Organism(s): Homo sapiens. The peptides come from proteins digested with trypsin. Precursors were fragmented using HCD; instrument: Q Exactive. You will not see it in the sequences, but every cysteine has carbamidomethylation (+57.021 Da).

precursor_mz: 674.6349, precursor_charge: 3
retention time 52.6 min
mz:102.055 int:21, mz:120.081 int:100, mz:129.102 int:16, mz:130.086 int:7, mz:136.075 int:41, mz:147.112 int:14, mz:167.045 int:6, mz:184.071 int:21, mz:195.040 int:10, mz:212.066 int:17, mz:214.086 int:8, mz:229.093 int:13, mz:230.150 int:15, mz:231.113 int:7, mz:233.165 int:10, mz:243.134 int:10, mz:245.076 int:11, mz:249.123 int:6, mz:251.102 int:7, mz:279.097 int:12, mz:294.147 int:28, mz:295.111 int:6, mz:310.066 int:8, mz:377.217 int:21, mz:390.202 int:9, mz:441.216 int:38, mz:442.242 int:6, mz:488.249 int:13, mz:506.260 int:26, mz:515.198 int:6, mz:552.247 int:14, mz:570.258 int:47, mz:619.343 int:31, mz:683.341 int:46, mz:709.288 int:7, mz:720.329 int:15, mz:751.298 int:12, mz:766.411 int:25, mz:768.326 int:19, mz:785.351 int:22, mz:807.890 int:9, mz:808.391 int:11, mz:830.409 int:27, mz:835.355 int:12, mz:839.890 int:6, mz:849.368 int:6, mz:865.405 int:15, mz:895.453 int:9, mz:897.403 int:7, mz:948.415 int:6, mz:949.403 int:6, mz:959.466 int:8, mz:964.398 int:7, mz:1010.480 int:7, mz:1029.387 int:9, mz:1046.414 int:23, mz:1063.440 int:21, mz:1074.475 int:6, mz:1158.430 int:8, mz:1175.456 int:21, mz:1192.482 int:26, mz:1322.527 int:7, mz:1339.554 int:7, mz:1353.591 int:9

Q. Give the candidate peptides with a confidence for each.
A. NNDGRIDYDEFLEFM[Oxidation]K (prob. 99%)

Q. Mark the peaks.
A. 147.11 (y1), 294.15 (y2), 441.22 (y3), 570.26 (y4), 683.34 (y5), 830.41 (y6), 1074.48 (y8), 839.89 (y13++), 897.40 (y14++), 229.09 (b2), 785.35 (b7), 948.42 (b8), 1063.44 (b9), 1192.48 (b10), 1339.55 (b11), 129.10 (y1-H2O), 130.09 (y1-NH3), 230.15 (y2-CH4SO), 377.22 (y3-CH4SO), 506.26 (y4-CH4SO), 552.25 (y4-H2O), 619.34 (y5-CH4SO), 766.41 (y6-CH4SO), 895.45 (y7-CH4SO), 1010.48 (y8-CH4SO), 807.89 (y13-CH4SO++), 865.41 (y14-CH4SO++), 212.07 (b2-NH3), 768.33 (b7-NH3), 1046.41 (b9-NH3), 1175.46 (b10-NH3), 1322.53 (b11-NH3), 243.13 (LE internal), 245.08 (DE internal), 251.10 (DY-CO internal), 279.10 (DY internal), 295.11 (FM[Oxidation] internal), 390.20 (EFL internal), 442.24 (DGRI internal), 102.06 (E immonium), 120.08 (F immonium), 136.08 (Y immonium), 808.39 (y13-CH4SO++ isotope)

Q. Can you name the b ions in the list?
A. b2, b7, b8, b9, b10 and b11.

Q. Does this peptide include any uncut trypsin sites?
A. The enzyme failed to cut after R5, giving a count of 1.